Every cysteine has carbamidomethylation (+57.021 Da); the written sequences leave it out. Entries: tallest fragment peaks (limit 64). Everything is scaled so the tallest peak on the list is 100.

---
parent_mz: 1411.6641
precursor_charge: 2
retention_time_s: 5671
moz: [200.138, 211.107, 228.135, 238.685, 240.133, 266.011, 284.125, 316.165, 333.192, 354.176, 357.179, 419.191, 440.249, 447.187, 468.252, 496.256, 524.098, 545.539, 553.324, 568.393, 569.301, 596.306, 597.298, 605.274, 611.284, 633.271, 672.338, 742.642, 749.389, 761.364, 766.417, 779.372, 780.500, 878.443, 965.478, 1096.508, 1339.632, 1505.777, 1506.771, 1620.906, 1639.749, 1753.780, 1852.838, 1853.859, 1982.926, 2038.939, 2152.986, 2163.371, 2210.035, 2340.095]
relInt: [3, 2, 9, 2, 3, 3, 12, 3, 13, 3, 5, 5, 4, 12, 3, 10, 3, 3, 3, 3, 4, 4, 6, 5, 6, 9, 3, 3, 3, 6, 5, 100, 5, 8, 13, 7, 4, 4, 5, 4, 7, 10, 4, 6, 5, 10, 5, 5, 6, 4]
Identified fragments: 333.192 [y2]; 496.256 [y3]; 611.284 [y4]; 779.372 [y6]; 878.443 [y7]; 965.478 [y8]; 1096.508 [y9]; 1639.749 [y13]; 1753.780 [y14]; 1852.838 [y15]; 2038.939 [y17]; 1339.632 [y23^2]; 316.165 [y2-17]; 761.364 [y6-18]; 240.133 [b3-18]; 354.176 [b4-18]; 468.252 [b5-17]; 596.306 [b6-18]; 597.298 [b6-17]; 766.417 [b8-18]; 200.138 [internal-IN-28]; 228.135 [internal-IN]; 284.125 [internal-PAD]; 357.179 [internal-NLE]; 447.187 [internal-PADY]; 633.271 [internal-PADYW]
Best candidate: GSINLEGLGEVNWDELMSVPADYWK (90%)
Elemental formula: C127H188N30O41S | Precursor error: -4.7 ppm | Share of listed intensity explained: 74% | Cleavages seen: 12 of 24 | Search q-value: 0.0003 | Precursor neutral mass: 2821.314 Da | Residues the ladder does not order: G1-S2, I3-L8, G9-E10, W13-L16, P20-A21, W24-K25

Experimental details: The digestion used trypsin. Peptides were fragmented with HCD.